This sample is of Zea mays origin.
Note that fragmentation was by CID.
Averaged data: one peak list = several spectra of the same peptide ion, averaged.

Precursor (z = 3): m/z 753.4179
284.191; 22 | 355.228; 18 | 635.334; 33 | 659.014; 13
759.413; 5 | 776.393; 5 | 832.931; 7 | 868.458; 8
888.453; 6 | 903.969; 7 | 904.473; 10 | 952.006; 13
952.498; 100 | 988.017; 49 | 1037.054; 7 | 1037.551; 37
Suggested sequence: ALVAPAALIAHN(deam)AGVEGEVIVDK 0.90
Order not shown by the fragments: A1-L2, I9-V15, G17-K23
Peak assignments: b3 (284.191) | b4 (355.228) | y20(3+) (659.014) | y7 (759.413) | y15(2+) (776.393) | y16(2+) (832.931) | y17(2+) (868.458) | y8 (888.453) | y18(2+) (903.969) | y18(2+) iso1 (904.473) | y19(2+) (952.498) | y20(2+) (988.017) | y21(2+) (1037.551)